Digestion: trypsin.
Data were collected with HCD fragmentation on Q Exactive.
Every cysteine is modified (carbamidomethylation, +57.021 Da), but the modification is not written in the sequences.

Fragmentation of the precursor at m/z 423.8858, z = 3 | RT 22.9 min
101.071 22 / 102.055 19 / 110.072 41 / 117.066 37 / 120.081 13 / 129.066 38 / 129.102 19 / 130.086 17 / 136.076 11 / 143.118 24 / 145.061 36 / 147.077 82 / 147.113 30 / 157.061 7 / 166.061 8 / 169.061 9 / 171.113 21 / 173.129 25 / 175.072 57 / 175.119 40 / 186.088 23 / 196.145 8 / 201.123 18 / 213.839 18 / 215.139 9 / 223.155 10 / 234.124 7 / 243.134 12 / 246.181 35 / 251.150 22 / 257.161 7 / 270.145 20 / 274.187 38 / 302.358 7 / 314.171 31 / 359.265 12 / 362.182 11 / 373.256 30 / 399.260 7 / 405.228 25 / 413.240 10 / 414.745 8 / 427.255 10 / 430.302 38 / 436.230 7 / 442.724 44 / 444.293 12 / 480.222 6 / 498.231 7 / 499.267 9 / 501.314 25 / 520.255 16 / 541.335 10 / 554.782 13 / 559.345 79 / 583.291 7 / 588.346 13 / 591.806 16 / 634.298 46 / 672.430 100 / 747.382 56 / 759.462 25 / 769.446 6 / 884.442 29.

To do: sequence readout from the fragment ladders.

For the precursor at m/z 423.8858 in charge state 3+, the neutral mass is 1268.636 Da.

y series, C-terminal residue first, counted from water plus a proton (19.018):
y1 175.119: +156.101 = R
y2 274.187: +99.068 = V
y3 405.228: +131.041 = M
y4 520.255: +115.027 = D
y5 634.298: +114.043 = N
y6 747.382: +113.084 = L/I
y7 884.442: +137.060 = H
Going from the last y ion to the whole peptide (MH+): 385.20 = an open gap

Putting the steps together: (385.20 Da)HLNDMVR. This is not a full sequence. L = Leu or Ile.

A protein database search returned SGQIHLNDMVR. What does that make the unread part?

SGQI accounts for the 385.20 gap (calc. 385.196).
Peptide mass: 1268.630 Da (calculated).

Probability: 0.99
Annotated peaks: immonium Q at 101.071, immonium H at 110.072, a2 at 117.066, b2 at 145.061, y1 at 175.119, y2-NH3 at 257.161, y2 at 274.187, y3 at 405.228, int GQIH at 436.230, y7++ at 442.724, int HLND at 480.222, y8++ at 499.267, y4 at 520.255, y9-NH3++ at 554.782, y10-NH3++ at 583.291, y10++ at 591.806, y5 at 634.298, y6 at 747.382, y7 at 884.442